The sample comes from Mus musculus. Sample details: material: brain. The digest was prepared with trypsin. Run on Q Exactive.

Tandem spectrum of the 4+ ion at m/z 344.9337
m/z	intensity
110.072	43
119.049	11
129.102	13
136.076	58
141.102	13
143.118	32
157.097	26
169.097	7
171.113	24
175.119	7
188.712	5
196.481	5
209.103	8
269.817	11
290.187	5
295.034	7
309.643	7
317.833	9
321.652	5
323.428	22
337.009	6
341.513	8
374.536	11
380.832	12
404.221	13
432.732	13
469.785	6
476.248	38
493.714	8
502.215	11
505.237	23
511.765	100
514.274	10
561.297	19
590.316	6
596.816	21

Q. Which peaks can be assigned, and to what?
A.
* 110.072 = Imm-H
* 141.102 = int PA-CO
* 143.118 = int AV-CO
* 157.097 = a2
* 169.097 = int PA
* 171.113 = int AV
* 175.119 = y1
* 269.817 = y8+++
* 317.833 = y10+++
* 341.513 = y11+++
* 374.536 = y12+++
* 404.221 = y8++
* 432.732 = y9++
* 476.248 = y10++
* 511.765 = y11++
* 514.274 = y6
* 561.297 = y12++
* 596.816 = y13++

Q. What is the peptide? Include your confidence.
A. SPAVASGHRPGAGGR
Confidence in the match: almost certain, 99%

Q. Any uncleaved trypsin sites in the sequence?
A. Missed sites: 0.

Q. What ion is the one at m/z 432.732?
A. m/z 432.732 corresponds to y9++, i.e. the last 9 residues (GHRPGAGGR), charge 2+.